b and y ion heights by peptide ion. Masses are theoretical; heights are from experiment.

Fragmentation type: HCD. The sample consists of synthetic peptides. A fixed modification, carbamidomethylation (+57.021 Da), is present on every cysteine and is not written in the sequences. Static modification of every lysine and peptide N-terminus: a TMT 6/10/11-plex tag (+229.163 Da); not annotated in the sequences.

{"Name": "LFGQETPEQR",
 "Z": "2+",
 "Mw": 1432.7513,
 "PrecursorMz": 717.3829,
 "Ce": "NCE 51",
 "data": [[175.119,99,"y1"],[303.178,69,"y2"],[343.254,100,"b1"],[432.220,3,"y3"],[490.323,49,"b2"],[529.273,20,"y4"],[547.344,51,"b3"],[630.321,5,"y5"],[675.403,39,"b4"],[804.445,15,"b5"],[905.493,2,"b6"],[944.443,2,"y8"]]}

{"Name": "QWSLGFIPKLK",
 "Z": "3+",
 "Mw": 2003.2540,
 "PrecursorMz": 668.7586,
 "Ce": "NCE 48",
 "data": [[120.081,49,"F immonium"],[358.229,100,"b1"],[376.276,42,"y1"],[423.812,1,"y3²⁺"],[472.339,27,"y4²⁺"],[489.360,30,"y2"],[528.881,4,"y5²⁺"],[544.308,28,"b2"],[630.926,2,"y7²⁺"],[631.340,41,"b3"],[687.468,1,"y8²⁺"],[744.424,16,"b4"],[801.446,48,"b5"],[846.618,4,"y3"],[943.670,26,"y4"],[948.514,18,"b6"],[1056.755,2,"y5"],[1061.598,4,"b7"],[1260.844,2,"y7"]]}

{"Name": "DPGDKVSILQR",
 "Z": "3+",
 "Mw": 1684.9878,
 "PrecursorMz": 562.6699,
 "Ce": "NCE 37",
 "data": [[175.119,23,"y1"],[303.178,2,"y2"],[345.197,52,"b1"],[416.262,2,"y3"],[486.282,9,"b5²⁺"],[499.271,1,"b3"],[529.346,2,"y4"],[535.816,8,"b6²⁺"],[536.856,32,"y7²⁺"],[579.332,20,"b7²⁺"],[594.369,3,"y8²⁺"],[614.298,17,"b4"],[616.378,5,"y5"],[622.880,3,"y9²⁺"],[635.874,23,"b8²⁺"],[671.406,100,"y10²⁺"],[692.416,13,"b9²⁺"],[715.446,3,"y6"],[756.445,12,"b10²⁺"]]}

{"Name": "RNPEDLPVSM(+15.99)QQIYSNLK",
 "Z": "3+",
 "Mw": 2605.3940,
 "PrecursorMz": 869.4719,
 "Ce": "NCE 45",
 "data": [[193.639,2,"b1²⁺"],[250.661,5,"b2²⁺"],[299.187,1,"b3²⁺"],[363.708,11,"b4²⁺"],[376.276,47,"y1"],[386.271,16,"b1"],[421.222,100,"b5²⁺"],[477.764,17,"b6²⁺"],[489.360,20,"y2"],[500.314,10,"b2"],[526.290,29,"b7²⁺"],[575.825,13,"b8²⁺"],[603.403,15,"y3"],[619.341,9,"b9²⁺"],[690.435,28,"y4"],[692.858,2,"b10²⁺"],[726.410,11,"b4"],[841.437,92,"b5"],[853.498,26,"y5"],[954.521,17,"b6"],[966.582,7,"y6"],[1051.573,2,"b7"],[1094.641,1,"y7"],[1150.642,5,"b8"],[1237.674,3,"b9"]]}

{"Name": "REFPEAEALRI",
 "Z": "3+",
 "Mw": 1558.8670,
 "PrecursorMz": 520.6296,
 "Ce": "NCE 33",
 "data": [[132.102,13,"y1"],[193.639,13,"b1²⁺"],[258.161,82,"b2²⁺"],[288.203,9,"y2"],[331.695,63,"b3²⁺"],[336.706,4,"y6²⁺"],[380.221,19,"b4²⁺"],[386.271,3,"b1"],[401.227,1,"y7²⁺"],[401.287,15,"y3"],[444.742,97,"b5²⁺"],[449.753,35,"y8²⁺"],[472.324,58,"y4"],[480.261,34,"b6²⁺"],[523.287,3,"y9²⁺"],[544.782,94,"b7²⁺"],[580.301,100,"b8²⁺"],[601.367,45,"y5"],[636.843,42,"b9²⁺"],[662.382,4,"b3"],[672.404,71,"y6"],[801.446,24,"y7"],[888.478,3,"b5"],[898.499,29,"y8"],[1045.568,12,"y9"],[1088.557,1,"b7"],[1159.594,2,"b8"]]}